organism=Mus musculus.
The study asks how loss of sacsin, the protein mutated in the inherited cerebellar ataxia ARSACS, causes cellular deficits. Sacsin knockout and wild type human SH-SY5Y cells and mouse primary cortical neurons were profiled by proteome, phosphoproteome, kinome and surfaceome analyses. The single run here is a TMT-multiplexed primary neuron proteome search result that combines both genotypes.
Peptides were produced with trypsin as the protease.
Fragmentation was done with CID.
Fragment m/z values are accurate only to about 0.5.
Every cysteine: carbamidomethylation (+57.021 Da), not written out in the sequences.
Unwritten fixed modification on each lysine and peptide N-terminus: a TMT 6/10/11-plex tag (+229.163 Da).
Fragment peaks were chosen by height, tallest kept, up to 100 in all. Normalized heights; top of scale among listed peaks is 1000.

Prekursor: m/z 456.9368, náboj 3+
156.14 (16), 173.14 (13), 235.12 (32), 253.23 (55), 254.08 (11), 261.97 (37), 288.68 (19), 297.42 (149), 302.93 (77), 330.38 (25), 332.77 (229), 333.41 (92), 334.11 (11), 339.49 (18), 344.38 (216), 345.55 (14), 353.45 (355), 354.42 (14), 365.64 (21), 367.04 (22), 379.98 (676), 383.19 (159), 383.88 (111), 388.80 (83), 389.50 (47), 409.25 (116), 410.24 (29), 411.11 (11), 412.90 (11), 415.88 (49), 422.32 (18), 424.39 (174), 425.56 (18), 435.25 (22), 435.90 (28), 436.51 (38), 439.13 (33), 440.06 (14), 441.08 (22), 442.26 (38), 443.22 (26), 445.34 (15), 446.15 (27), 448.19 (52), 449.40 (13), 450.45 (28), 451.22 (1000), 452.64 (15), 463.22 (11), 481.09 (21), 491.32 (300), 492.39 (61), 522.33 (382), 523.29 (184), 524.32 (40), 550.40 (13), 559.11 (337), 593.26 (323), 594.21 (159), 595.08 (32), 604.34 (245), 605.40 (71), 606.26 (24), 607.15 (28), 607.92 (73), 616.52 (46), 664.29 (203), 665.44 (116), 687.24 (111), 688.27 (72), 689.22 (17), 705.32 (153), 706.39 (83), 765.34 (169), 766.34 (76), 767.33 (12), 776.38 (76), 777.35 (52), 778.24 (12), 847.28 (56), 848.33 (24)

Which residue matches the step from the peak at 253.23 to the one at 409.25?
Measured gap 156.02 versus residue mass 156.10: a match to arginine (R).

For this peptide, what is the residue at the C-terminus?
Residue: histidine (H).

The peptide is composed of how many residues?
It has 10 residues.

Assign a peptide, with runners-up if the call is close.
{"NFLTAAIRPH": 0.99}

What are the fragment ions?
- 253.23: y2
- 409.25: y3
- 522.33: y4
- 593.26: y5
- 297.42: y5(2+)
- 664.29: y6
- 332.77: y6(2+)
- 765.34: y7
- 383.19: y7(2+)
- 344.38: b1
- 491.32: b2
- 604.34: b3
- 705.32: b4
- 353.45: b4(2+)
- 776.38: b5
- 388.80: b5(2+)
- 424.39: b6(2+)
- 559.11: b8(2+)
- 235.12: y2-H2O
- 687.24: b4-H2O
- 379.98: b5-H2O(2+)
- 451.22: parent-H2O(3+)
- 410.24: y3 isotope
- 492.39: b2 isotope
- 594.21: y5 isotope
- 605.40: b3 isotope
- 665.44: y6 isotope
- 706.39: b4 isotope
- 766.34: y7 isotope

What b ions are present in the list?
b1, b2, b3, b4, b5, b6 and b8.

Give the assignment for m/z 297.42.
What appears at m/z 297.42 is y5(2+), namely the last 5 residues (AIRPH), charge 2+.